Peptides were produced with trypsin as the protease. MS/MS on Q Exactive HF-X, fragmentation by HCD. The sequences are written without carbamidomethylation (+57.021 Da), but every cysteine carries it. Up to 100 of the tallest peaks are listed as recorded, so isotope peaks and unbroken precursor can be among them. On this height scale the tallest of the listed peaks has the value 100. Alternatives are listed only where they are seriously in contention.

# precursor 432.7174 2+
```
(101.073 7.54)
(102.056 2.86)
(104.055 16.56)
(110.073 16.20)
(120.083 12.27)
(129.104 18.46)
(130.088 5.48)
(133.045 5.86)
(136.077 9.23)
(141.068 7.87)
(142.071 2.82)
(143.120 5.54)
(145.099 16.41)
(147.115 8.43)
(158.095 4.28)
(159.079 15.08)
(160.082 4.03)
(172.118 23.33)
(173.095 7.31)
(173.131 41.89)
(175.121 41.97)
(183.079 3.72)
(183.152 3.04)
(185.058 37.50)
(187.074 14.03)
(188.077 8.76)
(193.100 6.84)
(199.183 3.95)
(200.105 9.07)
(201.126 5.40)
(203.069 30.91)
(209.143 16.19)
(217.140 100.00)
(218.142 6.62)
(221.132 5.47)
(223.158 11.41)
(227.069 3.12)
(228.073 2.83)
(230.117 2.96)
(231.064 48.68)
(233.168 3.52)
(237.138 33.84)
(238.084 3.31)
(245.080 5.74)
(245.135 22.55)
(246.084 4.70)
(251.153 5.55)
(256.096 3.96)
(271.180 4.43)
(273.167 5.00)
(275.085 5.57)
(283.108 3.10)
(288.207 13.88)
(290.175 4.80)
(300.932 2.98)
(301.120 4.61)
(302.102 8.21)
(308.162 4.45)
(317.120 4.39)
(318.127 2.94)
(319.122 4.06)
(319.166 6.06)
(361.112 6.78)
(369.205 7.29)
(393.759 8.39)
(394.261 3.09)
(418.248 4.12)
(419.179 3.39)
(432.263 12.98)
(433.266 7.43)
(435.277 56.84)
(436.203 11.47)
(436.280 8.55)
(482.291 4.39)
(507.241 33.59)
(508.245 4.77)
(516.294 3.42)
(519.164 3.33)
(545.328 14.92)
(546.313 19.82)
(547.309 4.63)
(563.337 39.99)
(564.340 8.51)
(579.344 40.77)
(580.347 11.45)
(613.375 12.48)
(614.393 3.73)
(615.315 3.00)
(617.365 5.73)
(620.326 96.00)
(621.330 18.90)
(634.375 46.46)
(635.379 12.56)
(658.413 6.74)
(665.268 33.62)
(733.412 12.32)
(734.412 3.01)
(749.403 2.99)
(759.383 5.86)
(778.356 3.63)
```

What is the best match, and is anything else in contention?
{"DDAQFIR": "90%"}

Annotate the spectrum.
101.073 is imm. Q, 120.083 is imm. F, 158.095 is y1-NH3, 175.121 is y1, 203.069 is a2, 231.064 is b2, 271.180 is y2-NH3, 288.207 is y2, 302.102 is b3, 418.248 is y3-NH3, 435.277 is y3, 436.280 is y3 iso1, 545.328 is y4-H2O, 546.313 is y4-NH3, 563.337 is y4, 564.340 is y4 iso1, 634.375 is y5, 635.379 is y5 iso1, 749.403 is y6
Likely interfering peptide: MILATCR (2+), giving 245.135 is b2, 436.203 is y3, 507.241 is y4, 620.326 is y5, 733.412 is y6